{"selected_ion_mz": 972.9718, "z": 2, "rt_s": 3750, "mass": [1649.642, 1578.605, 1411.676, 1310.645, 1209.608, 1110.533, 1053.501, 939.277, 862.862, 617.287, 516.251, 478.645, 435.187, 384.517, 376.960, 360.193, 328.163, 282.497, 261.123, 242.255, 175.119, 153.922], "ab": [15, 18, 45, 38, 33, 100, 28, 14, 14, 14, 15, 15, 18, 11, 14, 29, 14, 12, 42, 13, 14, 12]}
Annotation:
  175.119 y1
  261.123 int PY
  360.193 int PYV
  435.187 b4
  516.251 b5-H2O
  617.287 b6-H2O
  1053.501 y9
  1110.533 y10
  1209.608 y11
  1310.645 y12
  1411.676 y13
Peptide: SSPYVTTVGGTSFQNPFR 0.90
Elemental formula: C87H129N23O28; Calculated monoisotopic mass: 1943.9377 Da; Error: -4.5 ppm; Intensity explained: 71%; Cleavages seen: 7 of 17; Measured neutral mass: 1943.929 Da; Termini: one end was not made by the enzyme

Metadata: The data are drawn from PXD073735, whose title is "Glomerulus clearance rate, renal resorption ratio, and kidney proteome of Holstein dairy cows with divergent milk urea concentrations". Species: Bos taurus. Recorded for this sample: strain: German Holstein; material: kidney cortex and medulla; medium: total mixed ration, 15% crude protein. The digest was prepared with trypsin. Measurements were performed with Q Exactive HF as the instrument.